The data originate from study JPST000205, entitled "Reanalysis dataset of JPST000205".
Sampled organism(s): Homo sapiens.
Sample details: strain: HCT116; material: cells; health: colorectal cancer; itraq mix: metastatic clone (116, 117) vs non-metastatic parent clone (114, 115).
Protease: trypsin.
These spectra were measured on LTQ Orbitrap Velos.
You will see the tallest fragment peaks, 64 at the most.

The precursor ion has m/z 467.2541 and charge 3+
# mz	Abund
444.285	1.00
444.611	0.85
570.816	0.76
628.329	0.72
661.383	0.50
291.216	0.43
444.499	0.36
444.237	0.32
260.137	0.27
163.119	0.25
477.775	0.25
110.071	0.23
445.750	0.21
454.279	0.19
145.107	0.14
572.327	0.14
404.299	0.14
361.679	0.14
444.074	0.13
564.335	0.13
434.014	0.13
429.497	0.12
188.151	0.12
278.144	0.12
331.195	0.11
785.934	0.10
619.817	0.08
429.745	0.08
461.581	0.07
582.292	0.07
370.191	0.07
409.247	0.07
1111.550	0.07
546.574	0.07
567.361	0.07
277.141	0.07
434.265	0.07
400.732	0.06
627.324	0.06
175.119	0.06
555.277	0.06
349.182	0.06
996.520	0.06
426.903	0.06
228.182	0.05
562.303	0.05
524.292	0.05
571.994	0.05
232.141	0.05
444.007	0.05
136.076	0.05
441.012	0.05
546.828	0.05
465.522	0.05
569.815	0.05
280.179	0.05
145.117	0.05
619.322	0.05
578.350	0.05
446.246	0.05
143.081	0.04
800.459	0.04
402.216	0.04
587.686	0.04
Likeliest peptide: [+144.1021]-DWHRPC[+57.0215]LK[+144.1021], 0.99
PTMs: an iTRAQ 4-plex tag on the N-terminus, carbamidomethylation on C6 and an iTRAQ 4-plex tag on K8; Calculated mass: 1398.7434 Da; Mass error: -2.1 ppm; Explained intensity: 34%; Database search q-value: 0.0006; Protein: Cysteine-rich protein 1 (CRIP1, P50238); Location: 23-30; Organism: Homo sapiens; Residues the ladder does not order: none
Interpreted peaks:
y7 2+	570.816
y4	661.383
y1	291.216
b1	260.137
y6 2+	477.775
immonium H	110.071
y2	404.299
b4-NH3 2+	361.679
y3	564.335
y4 2+	331.195
precursor-NH3 3+	461.581
b4 2+	370.191
y5 2+	409.247
y5-NH3 2+	400.732
b7 2+	555.277
y7-NH3 2+	562.303
a1	232.141
y5-NH3	800.459